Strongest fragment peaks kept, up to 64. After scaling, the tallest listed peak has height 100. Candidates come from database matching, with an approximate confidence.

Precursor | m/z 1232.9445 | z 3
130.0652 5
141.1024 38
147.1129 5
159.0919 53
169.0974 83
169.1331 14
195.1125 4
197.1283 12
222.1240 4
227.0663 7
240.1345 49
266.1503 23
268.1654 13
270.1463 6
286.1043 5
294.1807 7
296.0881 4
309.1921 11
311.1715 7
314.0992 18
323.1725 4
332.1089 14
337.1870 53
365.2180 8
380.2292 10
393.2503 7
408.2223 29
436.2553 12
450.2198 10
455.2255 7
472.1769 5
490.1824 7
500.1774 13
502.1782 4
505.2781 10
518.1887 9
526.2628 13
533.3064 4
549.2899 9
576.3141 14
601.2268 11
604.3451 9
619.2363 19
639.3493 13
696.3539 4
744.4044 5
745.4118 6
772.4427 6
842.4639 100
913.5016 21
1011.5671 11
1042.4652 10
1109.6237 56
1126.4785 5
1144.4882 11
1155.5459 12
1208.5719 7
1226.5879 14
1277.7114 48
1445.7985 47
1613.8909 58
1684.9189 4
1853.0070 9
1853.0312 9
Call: (ac)-DSSWTPATANALC(cam)DGALAPAAPAPAPAPVAPPVVSSEK (40%)
Precursor neutral mass: 3695.812 Da
Labelled peaks:
  141.1024 int. PA-CO
  147.1129 y(1)
  159.0919 imm. W
  169.0974 int. PA
  169.1331 int. PV-CO
  195.1125 int. PP
  197.1283 int. PV
  227.0663 b(2)-H2O
  240.1345 int. APA
  266.1503 int. PAP
  268.1654 int. APV
  270.1463 int. TPA
  294.1807 int. PPV
  311.1715 int. APAA
  314.0992 b(3)-H2O
  332.1089 b(3)
  337.1870 int. PAAP
  365.2180 int. PAPV
  393.2503 int. PPVV
  408.2223 int. PAAPA
  436.2553 int. PAPVA
  450.2198 y(4)
  455.2255 int. PATAN
  500.1774 b(4)-H2O
  505.2781 int. PAAPAP
  518.1887 b(4)
  526.2628 int. PATANA
  533.3064 int. PAPAPV
  549.2899 y(5)
  601.2268 b(5)-H2O
  619.2363 b(5)
  745.4118 y(7)
  842.4639 y(8)
  913.5016 y(9)
  1109.6237 y(11)
  1126.4785 b(11)-H2O
  1144.4882 b(11)
  1277.7114 y(13)
  1445.7985 y(15)
  1613.8909 y(17)
  1684.9189 y(18)
  1853.0070 y(20)

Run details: Sample organism: Cupriavidus necator H16. The sample: strain: Re2058/pCB113 (derived from H16); material: promoter pull-down eluate from crude protein extract; medium: mineral salts medium with canola oil and urea; treatment: promoter DNA pull-down. Proteins were proteolysed with trypsin. Acquired on Q Exactive HF. These are deconvoluted peaks, so an ion of higher charge, the precursor included, can appear at its 1+ m/z.